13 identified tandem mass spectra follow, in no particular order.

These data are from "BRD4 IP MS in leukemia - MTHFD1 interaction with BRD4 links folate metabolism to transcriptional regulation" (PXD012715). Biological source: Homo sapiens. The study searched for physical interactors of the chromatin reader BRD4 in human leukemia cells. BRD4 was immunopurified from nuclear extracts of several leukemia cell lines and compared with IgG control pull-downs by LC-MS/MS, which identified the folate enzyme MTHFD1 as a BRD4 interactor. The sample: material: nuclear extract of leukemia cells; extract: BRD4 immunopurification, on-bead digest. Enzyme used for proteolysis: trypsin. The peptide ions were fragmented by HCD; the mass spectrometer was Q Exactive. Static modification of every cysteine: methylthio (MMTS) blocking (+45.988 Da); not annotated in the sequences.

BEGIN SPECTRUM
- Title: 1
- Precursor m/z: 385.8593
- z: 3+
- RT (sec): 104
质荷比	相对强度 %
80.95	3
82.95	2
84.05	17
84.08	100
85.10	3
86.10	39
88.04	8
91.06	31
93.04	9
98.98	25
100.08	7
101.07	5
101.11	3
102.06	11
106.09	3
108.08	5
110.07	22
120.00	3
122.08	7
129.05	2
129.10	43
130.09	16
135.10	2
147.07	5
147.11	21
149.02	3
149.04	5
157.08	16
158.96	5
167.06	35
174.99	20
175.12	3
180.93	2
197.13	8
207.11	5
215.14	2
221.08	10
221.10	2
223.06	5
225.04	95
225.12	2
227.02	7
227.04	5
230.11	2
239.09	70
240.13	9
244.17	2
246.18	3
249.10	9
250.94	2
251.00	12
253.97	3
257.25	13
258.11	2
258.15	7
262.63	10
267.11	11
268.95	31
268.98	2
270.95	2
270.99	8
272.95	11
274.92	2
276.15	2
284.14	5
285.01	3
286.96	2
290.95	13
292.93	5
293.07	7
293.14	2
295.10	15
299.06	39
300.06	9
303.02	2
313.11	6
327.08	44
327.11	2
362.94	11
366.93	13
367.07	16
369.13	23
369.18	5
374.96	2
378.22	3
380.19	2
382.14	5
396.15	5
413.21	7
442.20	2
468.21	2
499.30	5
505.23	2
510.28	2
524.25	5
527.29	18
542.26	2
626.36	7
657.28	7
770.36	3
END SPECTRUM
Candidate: KQELDEHEK
Est. probability: 90%
Monoisotopic mass: 1154.5568 Da
Bonds covered: 6 of 8
Fragment ions: imm K-NH3 = 84.08, y1-H2O = 129.10, imm L/I = 86.10, imm H = 110.07, y1 = 147.11, imm E-H2O = 84.05, y1-NH3 = 130.09, imm E = 102.06, y4-H2O++ = 262.63, b2-NH3 = 240.13, imm D = 88.04, y2-H2O = 258.15, y5 = 657.28, y3 = 413.21, y4-H2O = 524.25, imm Q = 101.07, y3++ = 207.11, b3-NH3 = 369.18, y6 = 770.36, a1 = 101.11, prec-NH3+++ = 380.19, b8++ = 505.23, y2 = 276.15, y4 = 542.26

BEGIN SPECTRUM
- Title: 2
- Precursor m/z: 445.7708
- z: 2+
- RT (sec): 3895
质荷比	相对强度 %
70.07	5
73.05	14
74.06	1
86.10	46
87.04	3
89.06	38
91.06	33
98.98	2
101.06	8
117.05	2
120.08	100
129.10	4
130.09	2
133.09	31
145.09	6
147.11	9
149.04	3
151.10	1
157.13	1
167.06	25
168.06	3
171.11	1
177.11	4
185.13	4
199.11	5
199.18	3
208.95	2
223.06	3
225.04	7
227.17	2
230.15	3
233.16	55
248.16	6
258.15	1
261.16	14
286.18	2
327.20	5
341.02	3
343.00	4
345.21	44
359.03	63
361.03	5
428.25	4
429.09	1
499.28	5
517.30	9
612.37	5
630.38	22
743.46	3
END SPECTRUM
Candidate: FLLATPTK
Est. probability: 99%
Monoisotopic mass: 889.5273 Da
Bonds covered: 6 of 7
Fragment ions: imm F = 120.08, a2 = 233.16, imm L/I = 86.10, y3 = 345.21, y6 = 630.38, b2 = 261.16, y1 = 147.11, y5 = 517.30, y2 = 248.16, internal-TP = 199.11, y6-H2O = 612.37, y5-H2O = 499.28, imm P = 70.07, y3-H2O = 327.20, internal-LA = 185.13, y1-H2O = 129.10, y4-H2O = 428.25, internal-LL-CO = 199.18, y7 = 743.46, y2-H2O = 230.15, y1-NH3 = 130.09, internal-LL = 227.17, internal-LAT = 286.18, internal-TP-CO = 171.11, imm T = 74.06, internal-LA-CO = 157.13

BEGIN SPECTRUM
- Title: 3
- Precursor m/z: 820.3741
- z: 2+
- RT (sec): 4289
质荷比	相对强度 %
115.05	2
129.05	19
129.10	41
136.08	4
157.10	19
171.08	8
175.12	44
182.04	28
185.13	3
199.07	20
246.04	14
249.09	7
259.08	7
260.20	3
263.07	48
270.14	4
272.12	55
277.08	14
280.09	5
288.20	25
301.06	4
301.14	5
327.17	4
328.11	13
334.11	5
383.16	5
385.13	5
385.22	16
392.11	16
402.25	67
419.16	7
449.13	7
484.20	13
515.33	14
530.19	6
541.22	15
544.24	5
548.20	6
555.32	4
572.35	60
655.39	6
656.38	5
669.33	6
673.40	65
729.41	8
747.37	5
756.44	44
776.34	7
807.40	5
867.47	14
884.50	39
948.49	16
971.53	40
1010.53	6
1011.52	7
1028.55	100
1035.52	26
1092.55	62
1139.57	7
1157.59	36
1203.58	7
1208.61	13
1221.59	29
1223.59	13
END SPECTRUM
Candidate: GVDM(+15.99)EGSQM(+15.99)TGINLR
Est. probability: 99%
Monoisotopic mass: 1638.7342 Da
Bonds covered: 12 of 14
Fragment ions: y10-CH4SO = 1028.55, y3 = 402.25, y6 = 673.40, y10 = 1092.55, y5 = 572.35, b3 = 272.12, internal-DM(+15.99) = 263.07, y7-CH4SO = 756.44, y1 = 175.12, a2 = 129.10, y9-CH4SO = 971.53, y8-CH4SO = 884.50, y11-CH4SO = 1157.59, y11 = 1221.59, y9 = 1035.52, y2 = 288.20, b2 = 157.10, internal-DM(+15.99)E = 392.11, y3-NH3 = 385.22, y8 = 948.49, b6-CH4SO = 541.22, internal-M(+15.99)E = 277.08, y4 = 515.33, b5-CH4SO = 484.20, y11-H2O = 1203.58, b4 = 419.16, internal-DM(+15.99)EG = 449.13, internal-M(+15.99)E-H2O = 259.08, internal-M(+15.99)T = 249.09, y6-H2O = 655.39, b5 = 548.20, b5-H2O = 530.19, internal-M(+15.99)EG = 334.11, y6-NH3 = 656.38, y5-NH3 = 555.32

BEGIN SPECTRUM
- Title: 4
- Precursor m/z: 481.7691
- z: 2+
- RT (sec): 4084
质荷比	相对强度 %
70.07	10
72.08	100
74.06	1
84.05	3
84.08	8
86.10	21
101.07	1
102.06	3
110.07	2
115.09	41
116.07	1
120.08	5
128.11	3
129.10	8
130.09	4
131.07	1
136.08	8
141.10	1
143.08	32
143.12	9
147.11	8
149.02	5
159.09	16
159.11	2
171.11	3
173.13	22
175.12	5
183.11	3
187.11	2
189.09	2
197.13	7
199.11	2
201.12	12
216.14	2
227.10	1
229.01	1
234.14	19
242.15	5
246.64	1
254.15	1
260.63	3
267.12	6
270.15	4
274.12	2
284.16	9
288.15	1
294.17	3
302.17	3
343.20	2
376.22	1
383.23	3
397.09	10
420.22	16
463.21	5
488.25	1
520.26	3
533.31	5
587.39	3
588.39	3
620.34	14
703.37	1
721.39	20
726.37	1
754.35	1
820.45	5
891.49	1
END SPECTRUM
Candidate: AAVTSLWSK
Est. probability: 99%
Monoisotopic mass: 961.5233 Da
Bonds covered: 8 of 8
Fragment ions: imm V = 72.08, a2 = 115.09, b2 = 143.08, internal-VT-CO = 173.13, imm L/I = 86.10, y6 = 721.39, y2 = 234.14, y3 = 420.22, imm W = 159.09, y5 = 620.34, internal-VT = 201.12, internal-AV-CO = 143.12, internal-TSL-H2O = 284.16, y1-H2O = 129.10, imm K-NH3 = 84.08, y1 = 147.11, y7 = 820.45, y4 = 533.31, b3 = 242.15, internal-VTS-H2O = 270.15, y1-NH3 = 130.09, internal-TSL = 302.17, internal-VT-H2O = 183.11, internal-AV = 171.11, internal-TS = 189.09, b4 = 343.20, y2-H2O = 216.14, imm T = 74.06, y6-H2O = 703.37, internal-TSLW = 488.25, internal-VTS = 288.15, y8 = 891.49

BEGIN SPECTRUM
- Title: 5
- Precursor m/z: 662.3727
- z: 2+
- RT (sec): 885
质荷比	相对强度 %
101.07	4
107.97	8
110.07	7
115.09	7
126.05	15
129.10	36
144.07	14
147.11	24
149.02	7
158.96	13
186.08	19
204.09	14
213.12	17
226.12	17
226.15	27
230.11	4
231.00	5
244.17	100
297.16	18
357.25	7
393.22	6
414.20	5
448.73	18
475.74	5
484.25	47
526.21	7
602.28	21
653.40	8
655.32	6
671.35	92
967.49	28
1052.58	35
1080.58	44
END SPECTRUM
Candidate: RKAEADPQAIPK
Est. probability: 90%
Monoisotopic mass: 1322.7306 Da
Bonds covered: 5 of 11
Fragment ions: y2 = 244.17, b6 = 671.35, b9++ = 484.25, b10 = 1080.58, y1-H2O = 129.10, a10 = 1052.58, b9 = 967.49, y2-H2O = 226.15, y1 = 147.11, internal-PQA = 297.16, b8++ = 448.73, internal-PQ = 226.12, y6 = 653.40, y3 = 357.25, b9-NH3++ = 475.74, imm Q = 101.07

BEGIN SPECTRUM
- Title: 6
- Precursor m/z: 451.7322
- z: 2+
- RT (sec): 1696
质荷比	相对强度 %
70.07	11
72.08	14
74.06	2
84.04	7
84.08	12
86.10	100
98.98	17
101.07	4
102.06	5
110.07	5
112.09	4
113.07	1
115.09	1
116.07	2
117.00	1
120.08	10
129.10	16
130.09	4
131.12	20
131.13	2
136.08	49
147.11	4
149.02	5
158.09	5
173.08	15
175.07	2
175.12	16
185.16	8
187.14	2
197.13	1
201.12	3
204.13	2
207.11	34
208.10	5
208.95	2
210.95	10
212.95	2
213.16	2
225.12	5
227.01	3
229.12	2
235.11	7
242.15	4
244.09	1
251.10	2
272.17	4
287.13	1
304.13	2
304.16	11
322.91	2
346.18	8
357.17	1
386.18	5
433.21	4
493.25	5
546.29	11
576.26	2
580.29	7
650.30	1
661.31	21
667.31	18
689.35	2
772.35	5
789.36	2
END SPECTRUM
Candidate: LQDLEER
Est. probability: 98%
Monoisotopic mass: 901.4505 Da
Bonds covered: 6 of 6
Fragment ions: imm L/I = 86.10, y5 = 661.31, y1 = 175.12, y2 = 304.16, y4 = 546.29, imm E-H2O = 84.04, b2-NH3 = 225.12, y6-H2O++ = 386.18, imm E = 102.06, y6-NH3 = 772.35, y1-NH3 = 158.09, y3 = 433.21, b2 = 242.15, imm Q = 101.07, imm R-NH3 = 112.09, y6 = 789.36, b3 = 357.17, y2-NH3 = 287.13

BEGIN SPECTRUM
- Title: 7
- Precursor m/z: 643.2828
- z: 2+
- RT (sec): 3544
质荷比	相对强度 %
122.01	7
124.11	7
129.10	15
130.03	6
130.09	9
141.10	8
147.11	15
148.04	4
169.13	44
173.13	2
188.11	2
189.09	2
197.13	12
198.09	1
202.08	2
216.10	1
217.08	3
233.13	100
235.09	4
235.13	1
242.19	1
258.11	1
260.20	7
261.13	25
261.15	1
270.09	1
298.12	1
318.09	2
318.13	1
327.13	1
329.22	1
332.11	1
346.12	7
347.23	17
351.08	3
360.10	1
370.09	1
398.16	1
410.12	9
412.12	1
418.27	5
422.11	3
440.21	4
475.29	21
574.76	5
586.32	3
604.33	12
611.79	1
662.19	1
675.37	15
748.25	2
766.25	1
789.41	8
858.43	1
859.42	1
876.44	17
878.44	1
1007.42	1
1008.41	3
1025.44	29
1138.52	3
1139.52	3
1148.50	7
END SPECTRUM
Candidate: M(+15.99)LCSNAEGASLK
Est. probability: 99%
Monoisotopic mass: 1284.5512 Da
Bonds covered: 11 of 11
Fragment ions: a2 = 233.13, y10 = 1025.44, b2 = 261.13, y5 = 475.29, y9 = 876.44, y3 = 347.23, y1 = 147.11, y7 = 675.37, y1-H2O = 129.10, b2-CH4SO = 197.13, y6 = 604.33, y1-NH3 = 130.09, b3 = 410.12, y8 = 789.41, y2 = 260.20, b3-CH4SO = 346.12, y4 = 418.27, y6-H2O = 586.32, y10-NH3 = 1008.41, y11 iso1 = 1139.52, y11 = 1138.52, internal-CSNA = 422.11, internal-CSN = 351.08, internal-SN = 202.08, y2-H2O = 242.19, y9-H2O = 858.43, y10-H2O = 1007.42, y9-NH3 = 859.42, y3-H2O = 329.22, internal-GAS-H2O = 198.09, internal-GAS = 216.10, internal-AEG = 258.11

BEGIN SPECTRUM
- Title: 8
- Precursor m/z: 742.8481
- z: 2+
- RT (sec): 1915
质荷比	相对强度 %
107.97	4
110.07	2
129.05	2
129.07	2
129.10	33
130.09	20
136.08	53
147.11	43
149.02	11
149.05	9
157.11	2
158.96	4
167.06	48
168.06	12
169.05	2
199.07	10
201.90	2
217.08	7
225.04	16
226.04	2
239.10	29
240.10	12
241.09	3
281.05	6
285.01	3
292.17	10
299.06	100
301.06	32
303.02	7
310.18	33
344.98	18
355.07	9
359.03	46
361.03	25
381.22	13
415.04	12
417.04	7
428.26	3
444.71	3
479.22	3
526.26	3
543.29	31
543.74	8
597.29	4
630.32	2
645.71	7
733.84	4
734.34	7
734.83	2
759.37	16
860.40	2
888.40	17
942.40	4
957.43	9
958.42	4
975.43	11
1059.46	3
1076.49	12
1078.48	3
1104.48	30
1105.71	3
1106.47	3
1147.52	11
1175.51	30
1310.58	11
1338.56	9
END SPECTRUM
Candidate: RSIADSEESEAYK
Est. probability: 99%
Monoisotopic mass: 1483.6791 Da
Bonds covered: 9 of 12
Fragment ions: imm Y = 136.08, y1 = 147.11, y2 = 310.18, y1-H2O = 129.10, b5 = 543.29, b11 = 1175.51, b10 = 1104.48, y1-NH3 = 130.09, b8 = 888.40, b7 = 759.37, y3 = 381.22, a10 = 1076.49, b9 = 975.43, y12-H2O = 1310.58, a11 = 1147.52, internal-SE-H2O = 199.07, y2-H2O = 292.17, b12 = 1338.56, b9-H2O = 957.43, b10-H2O++ = 543.74, internal-SE = 217.08, prec-NH3++ = 734.34, prec-H2O++ = 733.84, y8 = 942.40, y5 = 597.29, b9-NH3 = 958.42, b9-H2O++ = 479.22, b5-NH3 = 526.26, b4 = 428.26, b8++ = 444.71, b6 = 630.32

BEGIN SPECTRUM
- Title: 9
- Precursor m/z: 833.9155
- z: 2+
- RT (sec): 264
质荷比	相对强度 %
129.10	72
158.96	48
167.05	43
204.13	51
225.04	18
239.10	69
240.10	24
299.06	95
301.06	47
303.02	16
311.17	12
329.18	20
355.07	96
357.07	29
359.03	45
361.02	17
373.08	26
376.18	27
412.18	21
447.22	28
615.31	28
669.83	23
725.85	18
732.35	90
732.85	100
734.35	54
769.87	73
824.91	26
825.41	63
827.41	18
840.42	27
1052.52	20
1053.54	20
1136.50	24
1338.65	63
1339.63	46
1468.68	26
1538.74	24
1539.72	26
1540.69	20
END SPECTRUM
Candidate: KAEGGGGGGRPGAPAAGDGK
Est. probability: 90%
Monoisotopic mass: 1665.8183 Da
Bonds covered: 9 of 19
Fragment ions: b18++ iso1 = 732.85, b18++ = 732.35, y19++ = 769.87, y1-H2O = 129.10, y17 = 1338.65, prec-NH3++ = 825.41, y18++ = 734.35, y2 = 204.13, y7 = 615.31, y5 = 447.22, y10 = 840.42, y4 = 376.18, prec-H2O++ = 824.91, y19 = 1538.74, y17++ = 669.83, internal-PAAGD = 412.18, b13 = 1052.52, y12 = 1053.54, b3 = 329.18, b10 = 827.41, b3-H2O = 311.17

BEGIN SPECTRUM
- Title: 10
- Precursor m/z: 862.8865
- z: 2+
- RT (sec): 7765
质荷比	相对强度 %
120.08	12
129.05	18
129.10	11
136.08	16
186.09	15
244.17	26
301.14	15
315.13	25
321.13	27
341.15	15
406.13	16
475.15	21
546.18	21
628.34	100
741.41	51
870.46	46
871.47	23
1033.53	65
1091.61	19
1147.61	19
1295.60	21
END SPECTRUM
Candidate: NAEDCLYELPENIR
Est. probability: 99%
Monoisotopic mass: 1723.7546 Da
Bonds covered: 7 of 13
Fragment ions: y5 = 628.34, y8 = 1033.53, y6 = 741.41, y7 = 870.46, b3 = 315.13, y10 = 1295.60, imm Y = 136.08, b2 = 186.09

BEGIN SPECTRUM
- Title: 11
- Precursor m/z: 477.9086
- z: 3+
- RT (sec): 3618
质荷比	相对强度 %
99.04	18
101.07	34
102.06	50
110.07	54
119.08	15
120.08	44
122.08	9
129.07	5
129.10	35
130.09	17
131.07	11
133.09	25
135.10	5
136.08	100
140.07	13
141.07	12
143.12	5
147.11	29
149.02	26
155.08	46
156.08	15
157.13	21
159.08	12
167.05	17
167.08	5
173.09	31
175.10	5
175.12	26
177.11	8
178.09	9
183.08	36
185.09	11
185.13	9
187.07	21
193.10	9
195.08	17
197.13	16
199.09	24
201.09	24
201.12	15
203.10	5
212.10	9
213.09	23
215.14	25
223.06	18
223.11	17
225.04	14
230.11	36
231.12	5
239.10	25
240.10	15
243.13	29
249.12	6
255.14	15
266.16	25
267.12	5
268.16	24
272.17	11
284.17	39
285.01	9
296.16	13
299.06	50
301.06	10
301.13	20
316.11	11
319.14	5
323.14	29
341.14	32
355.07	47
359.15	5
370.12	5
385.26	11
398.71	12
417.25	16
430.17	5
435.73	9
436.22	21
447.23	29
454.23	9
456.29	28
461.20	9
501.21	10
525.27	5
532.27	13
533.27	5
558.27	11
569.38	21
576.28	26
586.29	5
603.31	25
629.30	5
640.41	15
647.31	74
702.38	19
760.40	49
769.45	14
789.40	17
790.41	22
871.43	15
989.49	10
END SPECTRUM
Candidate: EAIETQLAEYHK
Est. probability: 99%
Monoisotopic mass: 1430.7042 Da
Bonds covered: 8 of 11
Fragment ions: imm Y = 136.08, y5 = 647.31, imm H = 110.07, a1 = 102.06, y6 = 760.40, y2 = 284.17, b2-H2O = 183.08, y1-H2O = 129.10, imm Q = 101.07, internal-ETQ-H2O = 341.14, a2 = 173.09, y1 = 147.11, y3 = 447.23, y4 = 576.28, y2-H2O = 266.16, b2 = 201.09, y7-NH3++ = 436.22, y1-NH3 = 130.09, y7-NH3 = 871.43, b3-H2O = 296.16, y4-H2O = 558.27, internal-AEYH = 501.21, y8 = 989.49, y7-H2O++ = 435.73, y5-H2O = 629.30, internal-ETQ = 359.15, internal-EYH = 430.17

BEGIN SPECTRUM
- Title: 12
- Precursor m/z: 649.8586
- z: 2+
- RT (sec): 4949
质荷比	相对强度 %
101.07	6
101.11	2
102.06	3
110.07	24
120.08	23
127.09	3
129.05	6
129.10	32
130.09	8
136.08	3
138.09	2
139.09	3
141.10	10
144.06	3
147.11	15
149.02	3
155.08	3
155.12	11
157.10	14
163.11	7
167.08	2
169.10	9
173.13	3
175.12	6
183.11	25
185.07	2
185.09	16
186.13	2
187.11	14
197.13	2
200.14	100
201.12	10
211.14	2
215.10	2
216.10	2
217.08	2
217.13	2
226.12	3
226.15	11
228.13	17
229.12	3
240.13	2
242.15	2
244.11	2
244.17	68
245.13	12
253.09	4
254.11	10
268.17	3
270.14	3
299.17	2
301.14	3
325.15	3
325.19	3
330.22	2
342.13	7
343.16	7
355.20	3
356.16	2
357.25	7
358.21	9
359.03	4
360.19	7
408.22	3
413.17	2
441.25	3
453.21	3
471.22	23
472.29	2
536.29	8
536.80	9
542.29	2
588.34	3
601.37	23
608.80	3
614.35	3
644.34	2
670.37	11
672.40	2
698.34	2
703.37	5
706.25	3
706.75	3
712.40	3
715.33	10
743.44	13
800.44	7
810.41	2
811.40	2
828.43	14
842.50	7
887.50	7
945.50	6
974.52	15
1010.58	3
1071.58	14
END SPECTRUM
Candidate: NLPSSAQPFIPK
Est. probability: 99%
Monoisotopic mass: 1297.7030 Da
Bonds covered: 7 of 11
Fragment ions: a2 = 200.14, y2 = 244.17, y1-H2O = 129.10, internal-PSSAQ = 471.22, imm F = 120.08, y5 = 601.37, b2 = 228.13, y1 = 147.11, y9 = 974.52, y10 = 1071.58, y2-H2O = 226.15, y10++ iso1 = 536.80, internal-PFI = 358.21, y10++ = 536.29, y1-NH3 = 130.09, y8 = 887.50, internal-PSSA = 343.16, y3 = 357.25, imm Q = 101.07, b3 = 325.19, y6-NH3 = 712.40, imm K = 101.11

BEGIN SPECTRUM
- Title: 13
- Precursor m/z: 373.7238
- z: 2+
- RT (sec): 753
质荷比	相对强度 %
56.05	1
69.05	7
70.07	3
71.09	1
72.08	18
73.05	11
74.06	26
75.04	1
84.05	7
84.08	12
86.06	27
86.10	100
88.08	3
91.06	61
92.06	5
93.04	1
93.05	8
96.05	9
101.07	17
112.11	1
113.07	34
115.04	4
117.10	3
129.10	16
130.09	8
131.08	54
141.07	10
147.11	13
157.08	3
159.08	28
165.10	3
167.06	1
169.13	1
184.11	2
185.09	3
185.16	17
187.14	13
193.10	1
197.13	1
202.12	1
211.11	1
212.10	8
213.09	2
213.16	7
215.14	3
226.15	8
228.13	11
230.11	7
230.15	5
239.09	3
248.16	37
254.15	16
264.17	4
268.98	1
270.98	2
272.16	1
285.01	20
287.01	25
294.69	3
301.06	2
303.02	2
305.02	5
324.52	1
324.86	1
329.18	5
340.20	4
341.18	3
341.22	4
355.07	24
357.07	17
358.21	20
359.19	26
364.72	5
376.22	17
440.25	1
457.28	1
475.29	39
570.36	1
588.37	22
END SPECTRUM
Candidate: GTLVQTK
Est. probability: 99%
Monoisotopic mass: 745.4334 Da
Bonds covered: 5 of 6
Fragment ions: imm L/I = 86.10, a2 = 131.08, y4 = 475.29, y2 = 248.16, b2 = 159.08, imm T = 74.06, y3-NH3 = 359.19, y5 = 588.37, y3-H2O = 358.21, imm V = 72.08, y3 = 376.22, internal-LV-CO = 185.16, imm Q = 101.07, y1-H2O = 129.10, b3-H2O = 254.15, internal-TL-CO = 187.14, y1 = 147.11, imm K-NH3 = 84.08, internal-VQ = 228.13, b2-H2O = 141.07, internal-QT-H2O = 212.10, y1-NH3 = 130.09, imm Q-NH3 = 84.05, internal-LV = 213.16, internal-QT = 230.11, internal-VQT = 329.18, prec-H2O++ = 364.72, y2-H2O = 230.15, internal-LVQ = 341.22, y5++ = 294.69, internal-TL = 215.14, y4-H2O = 457.28, internal-TL-H2O = 197.13, b3 = 272.16, internal-QT-CO = 202.12, y5-H2O = 570.36